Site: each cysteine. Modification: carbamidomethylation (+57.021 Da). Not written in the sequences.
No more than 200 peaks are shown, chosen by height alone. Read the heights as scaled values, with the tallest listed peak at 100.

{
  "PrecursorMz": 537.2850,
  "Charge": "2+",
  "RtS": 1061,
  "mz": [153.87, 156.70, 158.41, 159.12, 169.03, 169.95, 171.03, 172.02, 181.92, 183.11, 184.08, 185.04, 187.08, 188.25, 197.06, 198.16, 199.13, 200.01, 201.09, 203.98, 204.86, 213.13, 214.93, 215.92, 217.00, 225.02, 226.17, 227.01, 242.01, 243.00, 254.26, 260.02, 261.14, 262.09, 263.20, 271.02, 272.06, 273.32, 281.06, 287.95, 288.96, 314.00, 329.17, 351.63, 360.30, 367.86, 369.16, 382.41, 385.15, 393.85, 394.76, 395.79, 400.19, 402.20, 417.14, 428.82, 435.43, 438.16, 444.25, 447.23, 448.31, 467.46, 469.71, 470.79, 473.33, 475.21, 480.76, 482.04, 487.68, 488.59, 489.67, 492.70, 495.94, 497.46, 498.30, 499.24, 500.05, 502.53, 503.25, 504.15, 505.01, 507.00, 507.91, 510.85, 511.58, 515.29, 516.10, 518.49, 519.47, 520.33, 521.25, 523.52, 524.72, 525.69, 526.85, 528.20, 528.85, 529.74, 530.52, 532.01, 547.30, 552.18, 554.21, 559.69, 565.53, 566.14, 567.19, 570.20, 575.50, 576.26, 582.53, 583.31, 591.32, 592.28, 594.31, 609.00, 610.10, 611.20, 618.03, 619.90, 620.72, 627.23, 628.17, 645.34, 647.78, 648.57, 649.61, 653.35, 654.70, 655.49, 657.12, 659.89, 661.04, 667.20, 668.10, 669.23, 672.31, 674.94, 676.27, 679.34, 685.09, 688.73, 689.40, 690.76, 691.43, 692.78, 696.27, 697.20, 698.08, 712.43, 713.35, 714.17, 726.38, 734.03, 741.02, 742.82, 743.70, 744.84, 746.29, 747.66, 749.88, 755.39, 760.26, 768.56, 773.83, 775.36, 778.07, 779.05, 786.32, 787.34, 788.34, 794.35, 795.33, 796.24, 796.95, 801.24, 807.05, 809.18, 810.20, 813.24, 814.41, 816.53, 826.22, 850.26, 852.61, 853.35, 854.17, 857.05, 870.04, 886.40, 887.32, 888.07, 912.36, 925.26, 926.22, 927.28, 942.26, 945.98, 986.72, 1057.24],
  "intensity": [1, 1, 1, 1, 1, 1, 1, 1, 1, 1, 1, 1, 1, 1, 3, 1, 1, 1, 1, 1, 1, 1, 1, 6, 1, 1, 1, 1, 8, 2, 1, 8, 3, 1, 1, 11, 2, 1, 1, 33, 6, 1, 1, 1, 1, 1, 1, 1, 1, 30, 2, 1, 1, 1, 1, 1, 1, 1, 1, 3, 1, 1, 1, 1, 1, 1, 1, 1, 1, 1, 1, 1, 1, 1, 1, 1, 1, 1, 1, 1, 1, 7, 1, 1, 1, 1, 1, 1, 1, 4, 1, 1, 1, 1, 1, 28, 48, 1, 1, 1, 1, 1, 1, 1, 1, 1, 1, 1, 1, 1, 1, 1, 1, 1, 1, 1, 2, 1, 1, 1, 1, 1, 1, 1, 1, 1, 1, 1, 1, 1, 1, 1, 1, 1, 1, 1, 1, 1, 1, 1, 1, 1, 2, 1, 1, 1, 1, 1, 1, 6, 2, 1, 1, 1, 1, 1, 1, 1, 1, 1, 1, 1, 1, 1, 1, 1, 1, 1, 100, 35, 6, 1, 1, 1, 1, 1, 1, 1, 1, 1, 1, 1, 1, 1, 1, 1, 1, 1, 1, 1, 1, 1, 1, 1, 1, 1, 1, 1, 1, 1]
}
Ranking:
1. WTPLESVGGK, probability 99%
Modified residues: none
Formula: C49H76N12O15
Monoisotopic mass: 1072.5553 Da
Matched intensity: 51%
Backbone bonds with an ion: 3 of 9
Observed mass: 1072.555 Da
Interpreted peaks: 260.02: a2, 261.14: y3, 271.02: b2-NH3, 393.85: y8 2+, 447.23: y5, 448.31: y5 isotope, 528.20: precursor-H2O 2+, 786.32: y8, 787.34: y8 isotope

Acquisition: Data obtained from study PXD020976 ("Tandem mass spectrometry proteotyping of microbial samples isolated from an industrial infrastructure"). Microbial isolates from water of two industrial radionuclide storage pools were cultured and identified by tandem mass spectrometry proteotyping (phylopeptidomics). Each isolate proteome was analysed to determine its taxonomy, with no experimental comparison between conditions. The peptides come from proteins digested with trypsin. The data come from LTQ Orbitrap. Fragment m/z values are accurate only to about 0.5.